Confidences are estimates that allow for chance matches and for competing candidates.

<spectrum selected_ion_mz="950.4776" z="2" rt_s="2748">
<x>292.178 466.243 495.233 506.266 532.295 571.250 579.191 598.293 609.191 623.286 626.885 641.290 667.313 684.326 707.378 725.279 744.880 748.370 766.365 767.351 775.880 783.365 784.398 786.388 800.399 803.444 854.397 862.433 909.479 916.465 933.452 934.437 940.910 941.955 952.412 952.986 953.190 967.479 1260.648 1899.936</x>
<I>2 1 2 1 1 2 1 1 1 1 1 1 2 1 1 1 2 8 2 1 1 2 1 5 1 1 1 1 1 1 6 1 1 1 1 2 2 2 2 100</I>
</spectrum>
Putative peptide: WPLDEAAALANPANAYGR (90%)
Modified residues: none
Elemental formula: C85H126N24O26
Calculated mass: 1898.9275 Da
Error: +6.9 ppm
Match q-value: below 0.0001
Source protein: tRNA N6-adenosine threonylcarbamoyltransferase (tsaD, Q9ABZ9)
Precursor neutral mass: 1898.941 Da
Peak annotations: 466.243 is y4 | 748.370 is y7 | 933.452 is y9 | 641.290 is b5 | 783.365 is b7 | 854.397 is b8 | 967.479 is b9 | 800.399 is y16-NH3(2+) | 623.286 is b5-H2O | 941.955 is precursor-NH3(2+) | 1899.936 is precursor

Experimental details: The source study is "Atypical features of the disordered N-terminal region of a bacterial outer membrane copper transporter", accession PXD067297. The material is from Caulobacter vibrioides NA1000. Recorded for this sample: strain: NA1000; medium: PYE. Digest: trypsin. The instrument in this experiment was timsTOF Pro.